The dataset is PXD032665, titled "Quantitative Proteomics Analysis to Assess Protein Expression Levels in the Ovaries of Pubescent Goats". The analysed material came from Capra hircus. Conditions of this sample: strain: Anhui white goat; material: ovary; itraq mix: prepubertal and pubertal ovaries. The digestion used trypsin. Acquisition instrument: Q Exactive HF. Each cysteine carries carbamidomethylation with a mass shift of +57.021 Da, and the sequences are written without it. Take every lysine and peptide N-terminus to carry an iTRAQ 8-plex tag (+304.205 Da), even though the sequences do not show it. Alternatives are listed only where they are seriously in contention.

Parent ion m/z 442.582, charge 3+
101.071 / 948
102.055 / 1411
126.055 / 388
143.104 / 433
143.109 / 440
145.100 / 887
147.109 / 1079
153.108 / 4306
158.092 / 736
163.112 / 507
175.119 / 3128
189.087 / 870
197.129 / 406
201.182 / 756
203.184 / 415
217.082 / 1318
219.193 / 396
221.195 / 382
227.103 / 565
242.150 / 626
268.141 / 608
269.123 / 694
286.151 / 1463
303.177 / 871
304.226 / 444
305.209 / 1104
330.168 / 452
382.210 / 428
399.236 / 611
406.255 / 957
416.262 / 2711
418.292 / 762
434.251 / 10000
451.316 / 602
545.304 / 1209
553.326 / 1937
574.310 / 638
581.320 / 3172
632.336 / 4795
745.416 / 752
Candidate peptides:
* EFLSELQR - confident
Modified residues: only the fixed ones
Formula: C52[13C]7H96N15[15N]O18
Calculated mass: 1324.7294 Da
Intensity explained: 72%
Cleavages seen: 7 of 7
Neutral mass: 1324.724 Da
Order not shown by the fragments: none
Peak assignments: 175.12 y1 +R | 303.18 y2 +Q | 416.26 y3 +L | 545.30 y4 +E | 632.34 y5 +S | 745.42 y6 +L | 434.25 b1 +E | 581.32 b2 +F | 158.09 y1-NH3 | 286.15 y2-NH3 | 399.24 y3-NH3 | 406.26 a1 | 553.33 a2 | 189.09 internal SE-CO | 217.08 internal SE | 242.15 internal LQ | 330.17 internal LSE | 101.07 immonium Q | 102.06 immonium E | 305.21 cleaved tag